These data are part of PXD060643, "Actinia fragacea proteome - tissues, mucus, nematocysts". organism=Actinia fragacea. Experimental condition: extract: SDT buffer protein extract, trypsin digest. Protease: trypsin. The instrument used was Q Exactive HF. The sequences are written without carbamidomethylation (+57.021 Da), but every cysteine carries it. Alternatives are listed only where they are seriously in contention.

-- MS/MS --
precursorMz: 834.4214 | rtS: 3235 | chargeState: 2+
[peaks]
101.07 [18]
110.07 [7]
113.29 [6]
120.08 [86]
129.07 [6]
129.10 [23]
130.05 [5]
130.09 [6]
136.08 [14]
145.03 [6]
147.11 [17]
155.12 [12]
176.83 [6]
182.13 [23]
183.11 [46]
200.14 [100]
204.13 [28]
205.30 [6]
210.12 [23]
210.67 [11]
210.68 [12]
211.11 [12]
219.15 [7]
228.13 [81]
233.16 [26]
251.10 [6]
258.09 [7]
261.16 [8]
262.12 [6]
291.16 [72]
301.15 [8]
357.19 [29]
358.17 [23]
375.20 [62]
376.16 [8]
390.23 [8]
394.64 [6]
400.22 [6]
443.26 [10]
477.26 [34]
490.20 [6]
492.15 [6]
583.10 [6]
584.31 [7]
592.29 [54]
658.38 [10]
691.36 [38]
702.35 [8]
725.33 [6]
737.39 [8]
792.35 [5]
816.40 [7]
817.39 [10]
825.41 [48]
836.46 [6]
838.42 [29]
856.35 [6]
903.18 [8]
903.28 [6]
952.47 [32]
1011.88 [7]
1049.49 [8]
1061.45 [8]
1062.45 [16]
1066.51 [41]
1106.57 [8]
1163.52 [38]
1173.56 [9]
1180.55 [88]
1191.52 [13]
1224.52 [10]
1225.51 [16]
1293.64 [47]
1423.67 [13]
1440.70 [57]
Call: QVFINNNFVDSVSGK 99%
PTMs: none
Chemical formula: C74H114N20O24
Monoisotopic mass: 1666.8315 Da
Error: -1.9 ppm
Matched intensity: 76%
Backbone bonds with an ion: 13 of 14
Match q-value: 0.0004
Source protein: Aldehyde dehydrogenase, mitochondrial-like (LOC116289167, A0A6P8H691)
Protein positions: 45-59
Ion assignments:
ion	m/z
y1	147.11
y2	204.13
y3	291.16
y4	390.23
y5	477.26
y6	592.29
y7	691.36
y8	838.42
y9	952.47
y10	1066.51
y11	1180.55
y12	1293.64
y13	1440.70
b2	228.13
b3	375.20
y1-H2O	129.10
y1-NH3	130.09
y10-NH3	1049.49
y11-NH3	1163.52
y13-NH3	1423.67
b2-H2O	210.12
b2-NH3	211.11
b3-H2O	357.19
b3-NH3	358.17
b5-H2O	584.31
b10-H2O	1173.56
a1	101.07
a2	200.14
prec-H2O++	825.41
int(FI-CO)	233.16
int(FI)	261.16
int(NF)	262.12
int(NNF)	376.16
int(NNNF)	490.20
imm. F	120.08